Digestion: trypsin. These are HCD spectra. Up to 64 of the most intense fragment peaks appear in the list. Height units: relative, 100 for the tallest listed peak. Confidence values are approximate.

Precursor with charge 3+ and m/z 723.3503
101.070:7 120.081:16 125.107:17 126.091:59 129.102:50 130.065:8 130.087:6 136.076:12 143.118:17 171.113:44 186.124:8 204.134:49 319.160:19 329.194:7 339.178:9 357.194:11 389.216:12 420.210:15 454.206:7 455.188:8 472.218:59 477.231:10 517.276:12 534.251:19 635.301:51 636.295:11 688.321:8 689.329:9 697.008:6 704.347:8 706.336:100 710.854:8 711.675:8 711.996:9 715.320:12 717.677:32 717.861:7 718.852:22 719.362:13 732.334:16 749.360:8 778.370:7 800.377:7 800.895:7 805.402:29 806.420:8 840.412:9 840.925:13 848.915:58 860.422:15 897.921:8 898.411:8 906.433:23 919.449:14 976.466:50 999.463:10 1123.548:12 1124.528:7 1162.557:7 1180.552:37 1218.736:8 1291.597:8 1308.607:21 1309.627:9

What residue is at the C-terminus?
Lysine, symbol K.

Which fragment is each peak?
imm Q = 101.070, imm F = 120.081, y1-H2O = 129.102, y1-NH3 = 130.087, imm Y = 136.076, a1 = 143.118, b1 = 171.113, y2-H2O = 186.124, y2 = 204.134, y3 = 319.160, a2 = 329.194, b2-H2O = 339.178, b2 = 357.194, int. PYK = 389.216, y4 = 420.210, b3-H2O = 454.206, b3-NH3 = 455.188, b3 = 472.218, int. PYKQ = 517.276, y5 = 534.251, y6 = 635.301, y7-H2O = 688.321, y7 = 706.336, b5-NH3 = 715.320, prec-NH3(3+) = 717.677, y14(2+) = 718.852, b5 = 732.334, y15(2+) = 800.377, y8 = 805.402, y16-NH3(2+) = 840.412, y16(2+) = 848.915, b6 = 860.422, y17-NH3(2+) = 897.921, y17(2+) = 906.433, y9 = 919.449, y10 = 976.466, y18(2+) = 999.463, y11 = 1123.548, y12-H2O = 1162.557, y12 = 1180.552, y13-NH3 = 1291.597, y13 = 1308.607

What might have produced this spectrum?
[Acetyl]-KWDPYKQGFGNVATNTDGK [almost certain]

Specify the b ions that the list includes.
b1, b2, b3, b5 and b6.

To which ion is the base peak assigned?
m/z: 706.336 | Ion: y7 | Description: the last 7 residues (ATNTDGK), charge 1+